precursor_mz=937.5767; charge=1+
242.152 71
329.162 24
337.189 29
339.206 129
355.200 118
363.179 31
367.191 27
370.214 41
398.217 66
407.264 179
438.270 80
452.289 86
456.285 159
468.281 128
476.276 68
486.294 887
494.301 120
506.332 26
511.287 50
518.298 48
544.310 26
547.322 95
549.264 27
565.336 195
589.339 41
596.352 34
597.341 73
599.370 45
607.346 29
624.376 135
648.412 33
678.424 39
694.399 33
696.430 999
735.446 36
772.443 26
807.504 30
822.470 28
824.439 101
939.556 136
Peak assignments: y5+ 486.29; y6+ +L 599.37; y7+ +P 696.43; b2+ +LQ 242.15; b3+ +P 339.21; b4+ +L 452.29; b6+ +PV 648.41; b7+ +S 735.45; y5-H2O+ 468.28; y7-H2O+ 678.42; PVSA internal 355.20; PLPV internal 407.26; PLPVS internal 494.30; PLPVSA internal 565.34
Proposed sequence: LQPLPVSAL
Conf.: almost certain, 99%
PTMs: none
From protein: U5 small nuclear ribonucleoprotein 200 kDa helicase (SNRNP200, O75643)
Organism: Homo sapiens
Neutral mass: 936.569 Da

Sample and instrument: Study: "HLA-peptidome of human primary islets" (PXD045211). The material is from Homo sapiens. The experiment did not involve protease digestion of the sample. Instrument of acquisition: timsTOF SCP.